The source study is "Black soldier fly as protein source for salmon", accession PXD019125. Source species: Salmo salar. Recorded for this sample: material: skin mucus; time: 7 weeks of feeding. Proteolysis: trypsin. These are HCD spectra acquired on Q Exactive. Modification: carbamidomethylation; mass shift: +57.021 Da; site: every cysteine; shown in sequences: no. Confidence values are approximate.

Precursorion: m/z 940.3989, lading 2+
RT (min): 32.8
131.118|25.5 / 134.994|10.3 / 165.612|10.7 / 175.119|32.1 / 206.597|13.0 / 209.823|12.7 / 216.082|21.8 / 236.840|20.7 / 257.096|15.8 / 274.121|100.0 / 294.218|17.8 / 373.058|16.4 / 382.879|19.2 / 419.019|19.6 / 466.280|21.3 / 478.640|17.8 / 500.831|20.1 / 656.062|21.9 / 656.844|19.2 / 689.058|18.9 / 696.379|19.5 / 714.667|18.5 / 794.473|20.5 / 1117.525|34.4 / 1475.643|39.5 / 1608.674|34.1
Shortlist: {"LCMQDDCNFVMYKR": "highly likely"}
PTMs: only the fixed ones
Monoisotopic mass: 1878.7885 Da
Mass error: -2.8 ppm
Bond coverage: 6 of 13
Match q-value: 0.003
Protein's organism: Salmo salar
Order not fixed by the main ion series: L1-C2, Q4-D6, C7-F9, V10-M11, Y12-K13
Peak identities: 274.12 -> b2; 1475.64 -> y11; 1117.53 -> y8; 175.12 -> y1; 466.28 -> y3; 696.38 -> y5